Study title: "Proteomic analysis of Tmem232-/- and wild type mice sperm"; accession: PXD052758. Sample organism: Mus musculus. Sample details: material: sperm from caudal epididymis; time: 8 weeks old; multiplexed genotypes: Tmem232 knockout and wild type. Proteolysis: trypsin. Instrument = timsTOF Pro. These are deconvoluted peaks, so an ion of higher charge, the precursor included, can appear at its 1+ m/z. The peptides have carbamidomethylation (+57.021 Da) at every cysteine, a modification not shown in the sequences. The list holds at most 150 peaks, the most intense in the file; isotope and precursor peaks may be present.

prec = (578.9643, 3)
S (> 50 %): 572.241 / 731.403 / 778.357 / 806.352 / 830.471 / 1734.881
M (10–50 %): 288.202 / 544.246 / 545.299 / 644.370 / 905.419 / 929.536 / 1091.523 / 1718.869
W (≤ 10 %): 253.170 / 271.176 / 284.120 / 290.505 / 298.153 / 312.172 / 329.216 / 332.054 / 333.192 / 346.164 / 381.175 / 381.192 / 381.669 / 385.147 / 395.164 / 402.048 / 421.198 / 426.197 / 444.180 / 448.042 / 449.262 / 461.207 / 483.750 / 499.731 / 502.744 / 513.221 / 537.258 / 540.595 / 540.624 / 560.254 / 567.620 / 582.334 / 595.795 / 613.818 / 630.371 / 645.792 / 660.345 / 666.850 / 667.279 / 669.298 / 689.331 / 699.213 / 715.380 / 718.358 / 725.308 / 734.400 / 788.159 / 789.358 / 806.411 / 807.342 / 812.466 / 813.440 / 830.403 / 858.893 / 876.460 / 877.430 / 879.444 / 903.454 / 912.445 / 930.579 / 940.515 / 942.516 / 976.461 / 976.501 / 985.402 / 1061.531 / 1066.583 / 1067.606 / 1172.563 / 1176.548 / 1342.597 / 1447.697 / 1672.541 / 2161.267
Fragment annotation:
m/z 271.176: y2-NH3
m/z 288.202: y2
m/z 395.164: b7-NH3++
m/z 444.180: b4
m/z 502.744: b9++
m/z 537.258: b10-H2O++
m/z 540.624: y15+++
m/z 544.246: a5
m/z 545.299: y5
m/z 572.241: b5
m/z 582.334: y11++
m/z 595.795: b11++
m/z 644.370: y6
m/z 669.298: b6
m/z 731.403: y7
m/z 778.357: a7
m/z 806.352: b7
m/z 812.466: y8-H2O
m/z 813.440: y8-NH3
m/z 830.471: y8
m/z 905.419: b8
m/z 929.536: y9
m/z 1066.583: y10
m/z 1091.523: b10
m/z 1172.563: b11-H2O
m/z 1447.697: b14
m/z 1734.881: precursor
Proposed peptide: DRDGQPHVVSVAADLR - 99%
Theoretical neutral mass: 1733.8809 Da
Precursor error: -5.7 ppm
Matched intensity: 77%
Cleavages seen: 10 of 15
Neutral mass: 1733.871 Da